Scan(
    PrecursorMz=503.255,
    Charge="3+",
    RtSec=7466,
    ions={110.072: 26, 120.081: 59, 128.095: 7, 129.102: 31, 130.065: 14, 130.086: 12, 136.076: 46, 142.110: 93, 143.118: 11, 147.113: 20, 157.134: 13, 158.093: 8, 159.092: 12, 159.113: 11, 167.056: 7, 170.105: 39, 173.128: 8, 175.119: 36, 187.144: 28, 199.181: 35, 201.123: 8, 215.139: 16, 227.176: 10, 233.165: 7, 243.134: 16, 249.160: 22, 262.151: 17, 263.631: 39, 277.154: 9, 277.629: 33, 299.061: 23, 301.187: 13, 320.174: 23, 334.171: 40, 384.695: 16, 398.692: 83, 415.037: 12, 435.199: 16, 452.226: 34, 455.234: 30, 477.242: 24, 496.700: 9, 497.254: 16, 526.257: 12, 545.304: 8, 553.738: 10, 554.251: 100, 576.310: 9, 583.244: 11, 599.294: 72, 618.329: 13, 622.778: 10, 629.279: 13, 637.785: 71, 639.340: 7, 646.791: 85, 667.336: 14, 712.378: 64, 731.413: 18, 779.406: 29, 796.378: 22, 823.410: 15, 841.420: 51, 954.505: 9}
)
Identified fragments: y_1 (175.119); y_2 (262.151); y_3 (452.226); y_4 (599.294); y_5 (712.378); y_6 (841.420); y_7 (954.505); b_4 (554.251); b_4++ (277.629); b_5 (667.336); b_5++ (334.171); b_6 (796.378); b_6++ (398.692); b_7++ (455.234); y_1-NH3 (158.093); y_3-NH3 (435.199); y_6-H2O (823.410); a_4 (526.257); a_5 (639.340); precursor-H2O+++ (497.254); internal LE-CO (215.139); internal LE (243.134); imm(H) (110.072); imm(F) (120.081); imm(W) (159.092)
Matches:
1) MREHLELFW(kyn)SR (highly likely, 90%)
Modifications: oxidation to kynurenine on W9
Bond coverage: 7 of 10
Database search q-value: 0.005
Source protein: Clathrin heavy chain (Chc, P29742)
Location: 1333-1343
Observed mass: 1506.743 Da
Stretches of unproven order: M1-H4

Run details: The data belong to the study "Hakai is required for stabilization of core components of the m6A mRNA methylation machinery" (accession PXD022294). Source species: Drosophila melanogaster. The sample: strain: S2R+; material: cells; genotype: control knockdown (lacZ dsRNA). Proteins were cut into peptides with trypsin. Instrument used: Q Exactive Plus. Fragmentation used: HCD.